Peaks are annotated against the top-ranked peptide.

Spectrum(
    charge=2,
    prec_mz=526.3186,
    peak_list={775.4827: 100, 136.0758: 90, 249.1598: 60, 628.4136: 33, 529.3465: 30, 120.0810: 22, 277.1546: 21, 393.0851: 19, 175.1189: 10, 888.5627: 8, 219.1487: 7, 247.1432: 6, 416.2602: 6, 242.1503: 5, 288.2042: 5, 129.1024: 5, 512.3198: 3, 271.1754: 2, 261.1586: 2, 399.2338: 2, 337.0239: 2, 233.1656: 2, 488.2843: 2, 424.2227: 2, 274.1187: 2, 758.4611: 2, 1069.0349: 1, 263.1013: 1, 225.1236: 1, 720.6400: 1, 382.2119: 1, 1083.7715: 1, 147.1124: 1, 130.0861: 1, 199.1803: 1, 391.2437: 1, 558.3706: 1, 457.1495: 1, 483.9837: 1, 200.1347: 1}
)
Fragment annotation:
mz,ion
175.1189,y1
288.2042,y2
416.2602,y3
529.3465,y4
628.4136,y5
775.4827,y6
888.5627,y7
277.1546,b2
424.2227,b3
271.1754,y2-NH3
399.2338,y3-NH3
512.3198,y4-NH3
758.4611,y6-NH3
249.1598,a2
219.1487,int FV-CO
233.1656,int LF-CO
242.1503,int LQ
247.1432,int FV
261.1586,int LF
488.2843,int FVLQ
120.0810,immonium F
136.0758,immonium Y
Top candidate: YLFVLQLR [99%]
PTMs: none
Molecular formula: C52H82N12O11
Explained intensity: 90%
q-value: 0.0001
Organism: Homo sapiens
Residues the ladder does not order: none

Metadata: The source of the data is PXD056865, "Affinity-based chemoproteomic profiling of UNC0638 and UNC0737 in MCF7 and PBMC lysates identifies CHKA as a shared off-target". Origin (species): Homo sapiens. Protease: trypsin. Data acquired on Q Exactive. Fragment peaks have been charge-reduced to 1+ wherever their charge could be determined.